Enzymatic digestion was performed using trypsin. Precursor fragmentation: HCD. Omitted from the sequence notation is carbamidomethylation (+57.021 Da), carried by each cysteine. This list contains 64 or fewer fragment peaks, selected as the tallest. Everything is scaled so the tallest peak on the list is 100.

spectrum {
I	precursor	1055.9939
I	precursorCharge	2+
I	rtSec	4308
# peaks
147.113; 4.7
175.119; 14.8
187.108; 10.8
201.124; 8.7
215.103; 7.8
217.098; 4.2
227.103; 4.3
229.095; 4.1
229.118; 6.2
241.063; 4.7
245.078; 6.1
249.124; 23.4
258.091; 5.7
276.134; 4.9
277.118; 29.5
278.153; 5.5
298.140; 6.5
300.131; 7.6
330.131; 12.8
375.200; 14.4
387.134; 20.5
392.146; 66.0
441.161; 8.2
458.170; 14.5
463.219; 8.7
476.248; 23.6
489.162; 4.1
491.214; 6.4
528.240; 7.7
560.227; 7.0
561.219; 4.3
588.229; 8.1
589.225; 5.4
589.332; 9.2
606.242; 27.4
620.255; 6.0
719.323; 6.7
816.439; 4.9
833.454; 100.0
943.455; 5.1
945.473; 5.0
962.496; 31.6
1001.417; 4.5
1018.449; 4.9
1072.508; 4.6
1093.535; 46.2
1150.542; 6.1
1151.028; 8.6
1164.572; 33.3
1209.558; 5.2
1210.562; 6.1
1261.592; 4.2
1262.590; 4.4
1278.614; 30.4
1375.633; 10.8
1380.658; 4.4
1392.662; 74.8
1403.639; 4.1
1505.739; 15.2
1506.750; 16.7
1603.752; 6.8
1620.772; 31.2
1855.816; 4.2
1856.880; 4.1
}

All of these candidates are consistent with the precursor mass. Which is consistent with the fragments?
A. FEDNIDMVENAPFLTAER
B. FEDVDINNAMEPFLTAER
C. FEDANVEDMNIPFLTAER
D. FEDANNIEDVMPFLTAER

Candidate B. Matched b and y fragment ions: 7 for A, 18 for B, 7 for C and 7 for D.

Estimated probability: 99%
Interpreted peaks:
833.454  y_7
1392.662  y_12
392.146  b_3
1093.535  y_9
1164.572  y_10
962.496  y_8
1620.772  y_14
1278.614  y_11
277.118  b_2
606.242  b_5
476.248  y_4
249.124  a_2
1506.750  y_13 iso1
1505.739  y_13
175.119  y_1
375.200  y_3
330.131  int DVD
1375.633  y_12-NH3
187.108  int DV-CO
589.332  y_5
201.124  int DI-CO
463.219  a_4
588.229  b_5-H2O
215.103  int DV
300.131  int NNA
1603.752  y_14-NH3
719.323  b_6
491.214  b_4
229.118  int DI
245.078  int ED
945.473  y_8-NH3
1018.449  b_9
1001.417  b_9-NH3
1262.590  y_11-NH3 iso1
227.103  int EP
1261.592  y_11-NH3
229.095  int NN
Probable second peptide in the scan: CPEAMFQPSFLGMESAGIHETSYNSIMK, 3+, precursor 1054.81. Ions: y_1 147.113, b_2 258.091, y_2 278.153, b_3 387.134, b_4 458.170, y_8 943.455, y_10 1209.558